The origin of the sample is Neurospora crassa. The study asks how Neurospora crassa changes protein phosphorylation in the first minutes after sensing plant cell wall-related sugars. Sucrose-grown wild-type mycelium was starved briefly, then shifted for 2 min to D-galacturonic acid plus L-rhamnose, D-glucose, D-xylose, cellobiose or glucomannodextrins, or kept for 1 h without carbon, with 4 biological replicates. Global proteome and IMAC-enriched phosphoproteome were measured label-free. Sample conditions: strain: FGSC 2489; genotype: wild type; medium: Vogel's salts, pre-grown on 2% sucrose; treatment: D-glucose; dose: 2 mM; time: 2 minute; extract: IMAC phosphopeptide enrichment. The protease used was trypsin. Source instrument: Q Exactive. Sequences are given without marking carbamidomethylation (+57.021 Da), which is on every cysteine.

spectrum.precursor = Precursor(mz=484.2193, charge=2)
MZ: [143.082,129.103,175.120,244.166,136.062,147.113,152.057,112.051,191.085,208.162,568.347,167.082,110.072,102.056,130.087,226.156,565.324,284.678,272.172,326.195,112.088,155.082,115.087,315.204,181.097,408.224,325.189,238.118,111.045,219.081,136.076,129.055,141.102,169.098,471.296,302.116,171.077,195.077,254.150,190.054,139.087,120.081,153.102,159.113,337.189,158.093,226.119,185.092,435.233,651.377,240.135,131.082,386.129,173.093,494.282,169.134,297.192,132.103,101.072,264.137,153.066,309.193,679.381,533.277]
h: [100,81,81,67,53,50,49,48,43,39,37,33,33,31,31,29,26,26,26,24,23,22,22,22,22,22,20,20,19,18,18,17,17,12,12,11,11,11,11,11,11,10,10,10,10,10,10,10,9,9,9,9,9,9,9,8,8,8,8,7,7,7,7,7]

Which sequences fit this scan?
#1 SMT[Phospho]PGVAPK (0.99)

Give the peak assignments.
y1-H2O (129.103) | y2 (244.166) | y1 (147.113) | a2 (191.085) | y6 (568.347) | y1-NH3 (130.087) | y2-H2O (226.156) | y6^2+ (284.678) | y7-H3PO4^2+ (326.195) | y3 (315.204) | internal PGVA (325.189) | b2 (219.081) | y5 (471.296) | b3-H3PO4 (302.116) | internal PGV (254.150) | precursor-H3PO4^2+ (435.233) | y7-H3PO4 (651.377) | y3-H2O (297.192)